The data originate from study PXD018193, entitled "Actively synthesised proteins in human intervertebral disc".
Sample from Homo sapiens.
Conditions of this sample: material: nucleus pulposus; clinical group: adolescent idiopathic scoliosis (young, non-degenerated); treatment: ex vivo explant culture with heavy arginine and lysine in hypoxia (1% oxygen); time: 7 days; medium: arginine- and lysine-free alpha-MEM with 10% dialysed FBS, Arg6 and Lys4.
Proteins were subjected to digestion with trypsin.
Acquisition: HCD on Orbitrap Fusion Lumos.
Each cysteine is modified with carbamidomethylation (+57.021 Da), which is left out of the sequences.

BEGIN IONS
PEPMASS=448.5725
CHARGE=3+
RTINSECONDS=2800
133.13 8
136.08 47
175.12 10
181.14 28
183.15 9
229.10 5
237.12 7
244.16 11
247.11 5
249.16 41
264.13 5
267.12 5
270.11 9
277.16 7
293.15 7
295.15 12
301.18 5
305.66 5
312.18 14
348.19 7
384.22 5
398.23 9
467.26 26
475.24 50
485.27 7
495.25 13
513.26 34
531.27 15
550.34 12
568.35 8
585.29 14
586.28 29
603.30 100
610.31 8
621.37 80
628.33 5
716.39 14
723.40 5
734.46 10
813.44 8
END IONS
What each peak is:
mz,ion
136.08,imm. Y
181.14,y1
244.16,b2-H2O
270.11,int GPD
295.15,y2-NH3
301.18,b3-H2O
305.66,b6-H2O++
312.18,y2
398.23,b4-H2O
475.24,y3
513.26,y8++
531.27,b5
585.29,y4-H2O
586.28,y4-NH3
603.30,y4
610.31,b6-H2O
628.33,b6
716.39,y5
723.40,b7-H2O
813.44,y6
Proposed peptides:
#1 EK(+4.03)GPDPLQYMR(+6.02): 99%
Precursor error: +0.6 ppm
Intensity explained: 60%
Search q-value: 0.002
Protein: Collagen alpha-1(II) chain (COL2A1, P02458)
Stretches of unproven order: E1-G3, P4-D5